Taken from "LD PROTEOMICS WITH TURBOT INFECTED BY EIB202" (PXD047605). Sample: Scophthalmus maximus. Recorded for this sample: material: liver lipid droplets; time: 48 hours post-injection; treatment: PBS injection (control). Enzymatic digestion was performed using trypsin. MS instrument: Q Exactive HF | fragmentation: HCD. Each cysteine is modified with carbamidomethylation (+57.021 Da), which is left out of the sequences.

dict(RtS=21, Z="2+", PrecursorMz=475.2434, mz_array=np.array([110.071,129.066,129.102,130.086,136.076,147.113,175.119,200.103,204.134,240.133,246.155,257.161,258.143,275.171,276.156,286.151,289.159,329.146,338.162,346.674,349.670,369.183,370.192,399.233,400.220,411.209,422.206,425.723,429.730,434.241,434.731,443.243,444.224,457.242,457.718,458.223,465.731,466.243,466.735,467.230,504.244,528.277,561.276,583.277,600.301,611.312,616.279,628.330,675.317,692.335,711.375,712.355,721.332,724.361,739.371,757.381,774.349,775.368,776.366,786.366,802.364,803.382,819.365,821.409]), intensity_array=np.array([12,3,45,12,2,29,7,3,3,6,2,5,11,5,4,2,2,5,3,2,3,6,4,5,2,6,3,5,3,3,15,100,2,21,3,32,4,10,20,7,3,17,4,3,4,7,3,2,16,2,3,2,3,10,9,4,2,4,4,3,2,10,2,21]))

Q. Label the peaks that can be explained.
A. 443.243 [precursor-CH4SO++] | 129.102 [y(1)-H2O] | 147.113 [y(1)] | 528.277 [b(4)] | 675.317 [b(5)] | 130.086 [y(1)-NH3] | 258.143 [y(2)-NH3] | 739.371 [b(6)-CH4SO] | 611.312 [b(5)-CH4SO] | 257.161 [y(2)-H2O] | 275.171 [y(2)] | 399.233 [b(3)] | 775.368 [y(6)-H2O] | 422.206 [y(3)] | 338.162 [b(5)++] | 286.151 [b(2)]

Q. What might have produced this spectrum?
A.
* RELEM(+15.99)QK | 0.98

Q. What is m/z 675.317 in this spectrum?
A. m/z 675.317 corresponds to b(5), i.e. the first 5 residues (RELEM), charge 1+.

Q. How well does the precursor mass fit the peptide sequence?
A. The calculated m/z equals 475.2422; accordingly, the error equals +2.5 ppm.

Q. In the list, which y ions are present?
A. y1, y2 and y3.

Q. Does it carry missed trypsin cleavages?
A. 1 skipped, after R1.